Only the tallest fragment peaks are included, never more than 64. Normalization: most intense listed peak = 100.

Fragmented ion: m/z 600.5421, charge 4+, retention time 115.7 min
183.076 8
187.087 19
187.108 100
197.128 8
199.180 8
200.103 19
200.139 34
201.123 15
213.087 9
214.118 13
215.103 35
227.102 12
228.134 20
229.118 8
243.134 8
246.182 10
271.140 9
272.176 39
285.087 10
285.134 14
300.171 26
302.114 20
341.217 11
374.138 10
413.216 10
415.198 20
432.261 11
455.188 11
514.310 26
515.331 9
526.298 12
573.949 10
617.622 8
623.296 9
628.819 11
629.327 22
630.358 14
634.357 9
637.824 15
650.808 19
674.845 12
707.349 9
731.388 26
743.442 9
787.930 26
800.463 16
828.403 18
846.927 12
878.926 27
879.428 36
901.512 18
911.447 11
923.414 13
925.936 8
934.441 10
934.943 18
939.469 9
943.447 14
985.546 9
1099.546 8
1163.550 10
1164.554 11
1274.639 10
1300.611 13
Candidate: LWDVETGNAIHTM(+15.99)SGHTTWVK
Estimated confidence: 0.99
Modifications: oxidation on M13 | Formula: C106H159N29O33S | Theoretical neutral mass: 2398.1376 Da | Error: +0.7 ppm | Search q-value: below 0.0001 | Protein: WD-repeat family protein (CT1986, Q8KB12) | Position in protein: 73-93 | Taxon: Chlorobaculum tepidum | Observed mass: 2398.139 Da | Residues the ladder does not order: L1-W2, G7-A9, T12-H16, V20-K21
Assigned peaks: y2 at 246.18, a2 at 272.18, b2 at 300.17, b3 at 415.20, y3 at 432.26, y5 at 634.36, y11++ at 650.81, y12++ at 707.35, y15++ at 828.40, y16-CH4SO++ at 846.93, y16++ at 878.93, y16++ isotope at 879.43, y17-CH4SO++ at 911.45, y17-H2O++ at 934.44, y17-NH3++ at 934.94, y17++ at 943.45, b10 at 1099.55, y10 at 1163.55, y10 isotope at 1164.55, y11 at 1300.61

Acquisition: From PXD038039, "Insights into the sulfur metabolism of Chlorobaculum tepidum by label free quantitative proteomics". Sample from Chlorobaculum tepidum TLS. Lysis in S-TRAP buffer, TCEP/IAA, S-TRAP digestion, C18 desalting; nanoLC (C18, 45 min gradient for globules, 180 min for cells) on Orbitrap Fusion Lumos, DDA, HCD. Proteolysis was carried out with trypsin. Fragmentation type: HCD.